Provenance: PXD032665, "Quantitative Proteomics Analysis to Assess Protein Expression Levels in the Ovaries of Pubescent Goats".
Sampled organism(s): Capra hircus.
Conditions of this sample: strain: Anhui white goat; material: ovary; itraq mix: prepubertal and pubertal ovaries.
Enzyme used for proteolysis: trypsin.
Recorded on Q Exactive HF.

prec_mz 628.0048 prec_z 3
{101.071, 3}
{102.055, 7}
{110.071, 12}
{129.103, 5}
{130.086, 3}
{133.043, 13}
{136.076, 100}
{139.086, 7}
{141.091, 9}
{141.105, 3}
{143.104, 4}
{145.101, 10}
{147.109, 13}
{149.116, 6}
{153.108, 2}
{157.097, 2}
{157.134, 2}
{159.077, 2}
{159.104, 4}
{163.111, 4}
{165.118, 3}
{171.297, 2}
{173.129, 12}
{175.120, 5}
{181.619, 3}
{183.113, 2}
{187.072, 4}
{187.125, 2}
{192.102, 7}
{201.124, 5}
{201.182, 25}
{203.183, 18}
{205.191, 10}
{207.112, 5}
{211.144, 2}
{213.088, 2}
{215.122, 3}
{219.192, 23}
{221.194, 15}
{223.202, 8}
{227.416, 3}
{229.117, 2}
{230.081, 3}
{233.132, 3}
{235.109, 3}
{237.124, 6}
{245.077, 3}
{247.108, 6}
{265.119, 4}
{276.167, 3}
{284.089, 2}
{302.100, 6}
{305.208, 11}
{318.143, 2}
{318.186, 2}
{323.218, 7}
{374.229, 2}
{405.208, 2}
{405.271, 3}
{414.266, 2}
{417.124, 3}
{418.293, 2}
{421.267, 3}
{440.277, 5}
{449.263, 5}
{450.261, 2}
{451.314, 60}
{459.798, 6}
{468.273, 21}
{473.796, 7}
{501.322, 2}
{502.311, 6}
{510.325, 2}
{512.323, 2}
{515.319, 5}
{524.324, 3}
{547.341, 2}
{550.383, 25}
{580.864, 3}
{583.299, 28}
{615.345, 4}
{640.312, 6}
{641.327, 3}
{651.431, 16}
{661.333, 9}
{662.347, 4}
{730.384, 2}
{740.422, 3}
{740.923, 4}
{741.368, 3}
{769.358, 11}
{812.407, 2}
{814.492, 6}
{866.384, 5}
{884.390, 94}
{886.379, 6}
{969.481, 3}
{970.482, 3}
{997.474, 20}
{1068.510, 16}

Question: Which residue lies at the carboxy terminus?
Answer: Lysine, symbol K.

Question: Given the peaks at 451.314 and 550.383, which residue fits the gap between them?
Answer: gap=99.069; residue=valine (V); residue mass=99.068

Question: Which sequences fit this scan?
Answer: [+304.2054]-YDGEDLAYTVK[+304.2054] 0.99

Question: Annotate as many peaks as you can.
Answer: 451.314 is y1; 550.383 is y2; 651.431 is y3; 814.492 is y4; 468.273 is b1; 583.299 is b2; 769.358 is b4; 884.390 is b5; 997.474 is b6; 1068.510 is b7; 866.384 is b5-H2O; 440.277 is a1; 741.368 is a4; 969.481 is a6; 159.077 is internal-GE-CO; 173.129 is internal-TV-CO; 183.113 is internal-TV-H2O; 187.072 is internal-GE; 201.124 is internal-TV; 229.117 is internal-DL; 237.124 is internal-YT-CO; 245.077 is internal-ED; 247.108 is internal-YT-H2O; 265.119 is internal-YT; 417.124 is internal-DGED; 102.055 is E immonium; 136.076 is Y immonium; 305.208 is tag ion; 970.482 is a6 13C

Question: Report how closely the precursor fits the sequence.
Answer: Expected m/z 628.0066; deviation -2.9 ppm.

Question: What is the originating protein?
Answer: Fibronectin type-III domain-containing protein 3A (FNDC3A, A0A452ET35), residues 518 to 528; it is shared, with other genes numbering 2.